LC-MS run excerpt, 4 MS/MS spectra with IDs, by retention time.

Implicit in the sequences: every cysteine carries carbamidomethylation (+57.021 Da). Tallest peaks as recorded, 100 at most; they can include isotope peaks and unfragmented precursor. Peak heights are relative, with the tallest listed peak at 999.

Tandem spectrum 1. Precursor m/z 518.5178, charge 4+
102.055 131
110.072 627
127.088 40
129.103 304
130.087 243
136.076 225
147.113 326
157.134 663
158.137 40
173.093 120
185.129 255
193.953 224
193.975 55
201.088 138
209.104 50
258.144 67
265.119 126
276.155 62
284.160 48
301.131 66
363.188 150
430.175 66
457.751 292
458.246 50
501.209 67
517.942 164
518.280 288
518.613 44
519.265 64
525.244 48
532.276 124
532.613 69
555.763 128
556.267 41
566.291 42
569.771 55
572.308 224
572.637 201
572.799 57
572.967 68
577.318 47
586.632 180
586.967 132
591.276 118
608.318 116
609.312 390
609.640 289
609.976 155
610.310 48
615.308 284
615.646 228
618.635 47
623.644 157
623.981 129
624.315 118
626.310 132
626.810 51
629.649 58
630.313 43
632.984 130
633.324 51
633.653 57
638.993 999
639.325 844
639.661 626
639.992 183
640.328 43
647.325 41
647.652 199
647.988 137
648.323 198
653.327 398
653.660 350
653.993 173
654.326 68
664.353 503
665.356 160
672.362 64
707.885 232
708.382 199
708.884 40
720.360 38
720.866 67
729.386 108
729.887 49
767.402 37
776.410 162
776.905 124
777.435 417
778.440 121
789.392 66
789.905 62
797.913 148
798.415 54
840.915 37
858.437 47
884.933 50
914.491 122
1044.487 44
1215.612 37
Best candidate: [+43.0058]-LAEYHAKATEHLSTLSEK
Match confidence: 0.99
Molecular formula: C90H143N25O31
Neutral mass: 2070.042 Da
Peak assignments: 102.055 is E immonium; 110.072 is H immonium; 129.103 is a1; 130.087 is y1-NH3; 136.076 is Y immonium; 147.113 is y1; 173.093 is y3-H2O²⁺; 201.088 is internal AE; 209.104 is internal HA; 258.144 is y2-H2O; 276.155 is y2; 301.131 is internal YH; 363.188 is y3; 430.175 is internal EYH; 457.751 is y8²⁺; 501.209 is internal AEYH; 572.308 is y15³⁺; 572.637 is y15³⁺ 13C; 572.799 is y10²⁺; 572.967 is y15³⁺ 13C2; 577.318 is y5; 608.318 is y11²⁺; 615.308 is y16³⁺; 615.646 is y16³⁺ 13C; 638.993 is y17³⁺; 639.325 is y17³⁺ 13C; 639.661 is y17³⁺ 13C2; 639.992 is y17³⁺ 13C3; 647.325 is y6-NH3; 664.353 is y6; 665.356 is y6 13C; 672.362 is y12²⁺; 707.885 is y13²⁺; 708.382 is y13²⁺ 13C; 708.884 is y13²⁺ 13C2; 767.402 is y14-H2O²⁺; 776.410 is y14²⁺; 776.905 is y14²⁺ 13C; 777.435 is y7; 778.440 is y7 13C; 789.392 is b14-H2O²⁺; 914.491 is y8; 1215.612 is y11

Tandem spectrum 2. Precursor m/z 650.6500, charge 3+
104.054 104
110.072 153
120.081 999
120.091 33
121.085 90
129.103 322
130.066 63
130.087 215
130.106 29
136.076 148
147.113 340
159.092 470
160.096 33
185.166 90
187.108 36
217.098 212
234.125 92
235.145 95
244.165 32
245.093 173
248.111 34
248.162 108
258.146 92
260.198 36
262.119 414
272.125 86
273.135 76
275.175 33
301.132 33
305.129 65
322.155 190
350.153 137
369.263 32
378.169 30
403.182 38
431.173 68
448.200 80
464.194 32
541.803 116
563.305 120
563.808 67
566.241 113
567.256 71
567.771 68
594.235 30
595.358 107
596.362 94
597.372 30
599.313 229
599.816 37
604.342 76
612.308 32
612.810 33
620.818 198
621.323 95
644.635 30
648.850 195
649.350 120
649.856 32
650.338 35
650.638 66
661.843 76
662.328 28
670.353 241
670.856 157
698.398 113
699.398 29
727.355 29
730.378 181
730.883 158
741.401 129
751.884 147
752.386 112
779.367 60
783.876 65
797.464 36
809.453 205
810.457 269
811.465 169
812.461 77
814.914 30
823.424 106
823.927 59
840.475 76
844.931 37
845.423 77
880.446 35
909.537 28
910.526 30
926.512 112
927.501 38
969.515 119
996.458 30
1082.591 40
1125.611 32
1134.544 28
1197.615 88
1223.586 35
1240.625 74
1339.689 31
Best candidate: FNWYVDGVEVHNAK[+43.0058]TK
Match confidence: 0.85
Close rivals: something else (0.15)
Molecular formula: C89H128N24O26
Neutral mass: 1948.928 Da
Peak assignments: 110.072 is H immonium; 120.081 is F immonium; 121.085 is F immonium 13C; 129.103 is y1-H2O; 130.087 is y1-NH3; 130.106 is y1-H2O 13C; 136.076 is Y immonium; 147.113 is y1; 159.092 is W immonium; 160.096 is W immonium 13C; 234.125 is a2; 245.093 is b2-NH3; 248.162 is y2; 262.119 is b2; 272.125 is internal VDG; 273.135 is internal NW-CO; 301.132 is internal NW; 322.155 is internal WY-CO; 350.153 is internal WY; 378.169 is internal YVD; 431.173 is b3-NH3; 448.200 is b3; 464.194 is internal NWY; 563.305 is y10²⁺; 563.808 is y10²⁺ 13C; 594.235 is b4-NH3; 604.342 is y5; 612.308 is y11-NH3²⁺; 612.810 is y11-NH3²⁺ 13C; 620.818 is y11²⁺; 621.323 is y11²⁺ 13C; 661.843 is y12-NH3²⁺; 670.353 is y12²⁺; 670.856 is y12²⁺ 13C; 741.401 is y6; 751.884 is y13²⁺; 752.386 is y13²⁺ 13C; 840.475 is y7; 844.931 is y14²⁺; 969.515 is y8; 1125.611 is y10; 1240.625 is y11; 1339.689 is y12

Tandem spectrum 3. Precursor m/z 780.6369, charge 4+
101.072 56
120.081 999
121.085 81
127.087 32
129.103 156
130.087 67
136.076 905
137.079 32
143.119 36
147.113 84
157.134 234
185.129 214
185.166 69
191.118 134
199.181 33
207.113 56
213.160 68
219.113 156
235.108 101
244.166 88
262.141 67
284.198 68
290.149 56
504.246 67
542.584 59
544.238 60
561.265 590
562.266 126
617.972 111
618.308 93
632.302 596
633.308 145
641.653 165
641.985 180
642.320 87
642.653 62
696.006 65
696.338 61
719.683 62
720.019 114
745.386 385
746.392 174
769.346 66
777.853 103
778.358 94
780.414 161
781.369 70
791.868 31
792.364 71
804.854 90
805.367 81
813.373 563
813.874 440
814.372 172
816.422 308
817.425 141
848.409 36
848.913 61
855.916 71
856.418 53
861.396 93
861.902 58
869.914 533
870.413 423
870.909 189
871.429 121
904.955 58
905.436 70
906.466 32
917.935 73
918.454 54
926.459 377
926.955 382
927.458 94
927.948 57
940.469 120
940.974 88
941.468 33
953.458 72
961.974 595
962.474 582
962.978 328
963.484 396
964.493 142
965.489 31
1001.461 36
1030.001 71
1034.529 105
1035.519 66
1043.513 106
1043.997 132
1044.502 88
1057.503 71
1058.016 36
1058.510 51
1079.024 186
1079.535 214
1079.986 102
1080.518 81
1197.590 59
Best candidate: [+43.0058]-TAQEGDHGSHVYTKALLAYAFALAGNQDK
Match confidence: 0.95
Molecular formula: C137H207N39O45
Neutral mass: 3118.518 Da
Peak assignments: 101.072 is Q immonium; 120.081 is F immonium; 121.085 is F immonium 13C; 129.103 is y1-H2O; 130.087 is y1-NH3; 136.076 is Y immonium; 137.079 is Y immonium 13C; 147.113 is y1; 157.134 is internal AL-CO; 185.129 is internal AL; 191.118 is internal AF-CO; 207.113 is internal AY-CO; 219.113 is internal AF; 235.108 is internal AY; 262.141 is y2; 290.149 is internal AFA; 504.246 is y4; 542.584 is b15³⁺; 544.238 is y5-NH3; 561.265 is y5; 562.266 is y5 13C; 617.972 is b17³⁺; 618.308 is b17³⁺ 13C; 632.302 is y6; 633.308 is y6 13C; 641.653 is b18³⁺; 641.985 is b18³⁺ 13C; 642.320 is b18³⁺ 13C2; 642.653 is b18³⁺ 13C3; 696.006 is b19³⁺; 696.338 is b19³⁺ 13C; 719.683 is b20³⁺; 720.019 is b20³⁺ 13C; 745.386 is y7; 746.392 is y7 13C; 769.346 is b14-NH3²⁺; 777.853 is b14²⁺; 778.358 is b14²⁺ 13C; 804.854 is b15-NH3²⁺; 813.373 is b15²⁺; 813.874 is b15²⁺ 13C; 814.372 is b15²⁺ 13C2; 816.422 is y8; 817.425 is y8 13C; 861.396 is b16-NH3²⁺; 861.902 is b16-NH3²⁺ 13C; 869.914 is b16²⁺; 870.413 is b16²⁺ 13C; 870.909 is b16²⁺ 13C2; 917.935 is b17-NH3²⁺; 926.459 is b17²⁺; 926.955 is b17²⁺ 13C; 927.458 is b17²⁺ 13C2; 961.974 is b18²⁺; 962.474 is b18²⁺ 13C; 962.978 is b18²⁺ 13C2; 963.484 is b18²⁺ 13C3; 1034.529 is y10; 1043.513 is b19²⁺; 1079.024 is b20²⁺; 1079.535 is b20²⁺ 13C; 1197.590 is y11

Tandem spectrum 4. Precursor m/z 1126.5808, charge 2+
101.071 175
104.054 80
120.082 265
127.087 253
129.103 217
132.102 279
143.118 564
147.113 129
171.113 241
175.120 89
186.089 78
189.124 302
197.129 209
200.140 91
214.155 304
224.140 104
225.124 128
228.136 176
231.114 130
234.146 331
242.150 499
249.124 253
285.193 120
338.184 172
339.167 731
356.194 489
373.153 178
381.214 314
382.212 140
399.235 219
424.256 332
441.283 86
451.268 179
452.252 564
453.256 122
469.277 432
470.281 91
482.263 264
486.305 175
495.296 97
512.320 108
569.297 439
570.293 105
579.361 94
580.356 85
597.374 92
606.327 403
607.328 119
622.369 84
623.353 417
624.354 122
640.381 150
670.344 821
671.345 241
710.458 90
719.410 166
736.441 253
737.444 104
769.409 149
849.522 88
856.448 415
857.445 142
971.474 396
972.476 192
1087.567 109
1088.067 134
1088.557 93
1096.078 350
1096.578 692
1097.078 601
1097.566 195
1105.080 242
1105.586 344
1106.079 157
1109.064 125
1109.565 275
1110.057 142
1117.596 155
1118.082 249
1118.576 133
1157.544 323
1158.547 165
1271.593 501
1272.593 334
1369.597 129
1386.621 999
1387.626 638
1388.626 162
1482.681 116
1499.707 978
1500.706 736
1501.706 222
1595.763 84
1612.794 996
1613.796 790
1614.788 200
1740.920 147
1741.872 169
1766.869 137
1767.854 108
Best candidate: QLNLK[+43.0058]LLDNWDSVTSTFSK
Match confidence: 0.99
Molecular formula: C100H158N26O33
Neutral mass: 2251.147 Da
Peak assignments: 101.071 is a1; 120.082 is F immonium; 129.103 is y1-H2O; 147.113 is y1; 200.140 is internal LN-CO; 214.155 is a2; 224.140 is b2-H2O; 225.124 is b2-NH3; 228.136 is internal LN; 231.114 is internal TF-H2O; 234.146 is y2; 242.150 is b2; 249.124 is internal TF; 285.193 is internal LK[+43.0058]; 338.184 is b3-H2O; 339.167 is b3-NH3; 356.194 is b3; 381.214 is y3; 399.235 is internal NLK[+43.0058]; 441.283 is a4; 451.268 is b4-H2O; 452.252 is b4-NH3; 453.256 is b4-NH3 13C; 469.277 is b4; 470.281 is b4 13C; 482.263 is y4; 512.320 is internal LNLK[+43.0058]; 569.297 is y5; 622.369 is b5-H2O; 623.353 is b5-NH3; 624.354 is b5-NH3 13C; 640.381 is b5; 670.344 is y6; 671.345 is y6 13C; 736.441 is b6-NH3; 737.444 is b6-NH3 13C; 769.409 is y7; 849.522 is b7-NH3; 856.448 is y8; 857.445 is y8 13C; 971.474 is y9; 972.476 is y9 13C; 1118.082 is precursor-NH3²⁺; 1118.576 is precursor-NH3²⁺ 13C; 1157.544 is y10; 1158.547 is y10 13C; 1271.593 is y11; 1272.593 is y11 13C; 1369.597 is y12-NH3; 1386.621 is y12; 1387.626 is y12 13C; 1388.626 is y12 13C2; 1482.681 is y13-NH3; 1499.707 is y13; 1500.706 is y13 13C; 1501.706 is y13 13C2; 1595.763 is y14-NH3; 1612.794 is y14; 1613.796 is y14 13C; 1614.788 is y14 13C2; 1766.869 is y15-NH3

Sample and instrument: The sample was taken from Homo sapiens. The enzyme used for digestion was trypsin. Precursors were fragmented using HCD.